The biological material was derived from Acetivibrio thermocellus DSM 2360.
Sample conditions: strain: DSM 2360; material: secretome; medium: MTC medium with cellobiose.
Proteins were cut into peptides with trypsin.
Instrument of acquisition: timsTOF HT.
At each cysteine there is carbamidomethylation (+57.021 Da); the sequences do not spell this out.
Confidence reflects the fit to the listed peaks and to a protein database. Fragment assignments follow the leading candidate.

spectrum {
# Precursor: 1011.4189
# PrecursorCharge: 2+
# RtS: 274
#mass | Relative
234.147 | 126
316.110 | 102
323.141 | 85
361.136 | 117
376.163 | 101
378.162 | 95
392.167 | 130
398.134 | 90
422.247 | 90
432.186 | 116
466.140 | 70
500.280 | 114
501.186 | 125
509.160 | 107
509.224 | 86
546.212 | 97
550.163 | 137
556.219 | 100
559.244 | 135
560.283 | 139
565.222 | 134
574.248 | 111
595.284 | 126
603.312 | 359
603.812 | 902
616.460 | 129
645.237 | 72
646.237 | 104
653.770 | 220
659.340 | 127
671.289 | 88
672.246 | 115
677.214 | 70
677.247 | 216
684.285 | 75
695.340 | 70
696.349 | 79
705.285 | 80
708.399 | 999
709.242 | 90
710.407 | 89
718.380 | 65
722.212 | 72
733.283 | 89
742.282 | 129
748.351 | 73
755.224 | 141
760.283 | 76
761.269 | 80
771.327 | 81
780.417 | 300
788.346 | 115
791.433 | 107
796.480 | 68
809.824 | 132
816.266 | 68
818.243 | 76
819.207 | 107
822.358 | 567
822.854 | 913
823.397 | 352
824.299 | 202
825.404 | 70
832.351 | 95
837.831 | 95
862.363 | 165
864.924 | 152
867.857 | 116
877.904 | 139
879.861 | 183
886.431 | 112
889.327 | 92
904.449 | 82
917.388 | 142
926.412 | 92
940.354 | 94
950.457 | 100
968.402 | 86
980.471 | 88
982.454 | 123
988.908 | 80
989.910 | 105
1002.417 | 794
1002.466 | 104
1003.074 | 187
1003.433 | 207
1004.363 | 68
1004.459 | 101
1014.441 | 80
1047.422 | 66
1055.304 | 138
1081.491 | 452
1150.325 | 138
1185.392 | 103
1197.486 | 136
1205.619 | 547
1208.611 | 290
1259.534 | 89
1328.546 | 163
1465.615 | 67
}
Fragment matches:
- 234.147: y2
- 361.136: b4
- 677.247: b6
- 695.340: y6
- 760.283: b7-H2O
- 761.269: b7-NH3
- 822.358: y13-H2O^2
- 822.854: y13-NH3^2
- 823.397: y7
- 879.861: y14-H2O^2
- 917.388: y15^2
- 1002.417: parent-H2O^2
- 1081.491: y9
- 1328.546: y11-NH3
Proposed peptides:
#1 STGDW(ox)NTYEEQTCSISK [weak]
Precursor neutral mass: 2020.823 Da